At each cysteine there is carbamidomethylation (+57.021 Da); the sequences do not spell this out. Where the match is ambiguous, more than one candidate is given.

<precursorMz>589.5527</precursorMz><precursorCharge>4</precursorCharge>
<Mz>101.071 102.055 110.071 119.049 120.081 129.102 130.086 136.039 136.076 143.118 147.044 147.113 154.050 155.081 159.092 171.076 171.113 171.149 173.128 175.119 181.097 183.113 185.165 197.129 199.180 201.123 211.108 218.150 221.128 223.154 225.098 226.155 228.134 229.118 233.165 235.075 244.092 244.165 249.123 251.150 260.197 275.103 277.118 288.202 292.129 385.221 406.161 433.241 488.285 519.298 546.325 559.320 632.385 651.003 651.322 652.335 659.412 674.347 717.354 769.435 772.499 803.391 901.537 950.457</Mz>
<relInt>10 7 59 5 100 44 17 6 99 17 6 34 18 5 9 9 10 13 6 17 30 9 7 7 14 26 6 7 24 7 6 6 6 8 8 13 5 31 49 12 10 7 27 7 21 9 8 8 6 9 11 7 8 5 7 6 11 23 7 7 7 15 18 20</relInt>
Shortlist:
1. YQLGSSFHSHLSELHIFQPK (confidence 0.90)
PTMs: none; Elemental formula: C109H159N29O30; Share of listed intensity explained: 45%; From protein: Zinc finger protein 525 (ZNF525, Q8N782); Stretches of unproven order: Y1-Q2, G4-L14, H15-I16, F17-Q18
Fragment assignments: immonium Q 101.071, immonium E 102.055, immonium H 110.071, immonium F 120.081, y1-H2O 129.102, y1-NH3 130.086, immonium Y 136.076, y1 147.113, y2-H2O 226.155, y2 244.165, b2-NH3 275.103, b2 292.129, y6 2+ 385.221, y4 519.298, y17 3+ 651.003, y6 769.435

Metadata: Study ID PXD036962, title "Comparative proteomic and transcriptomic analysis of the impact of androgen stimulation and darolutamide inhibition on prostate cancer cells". Taxon: Homo sapiens. Recorded for this sample: strain: VCaP; material: prostate cancer cell line. The enzyme used for digestion was trypsin. The instrument in this experiment was Q Exactive Plus; ions were fragmented by HCD.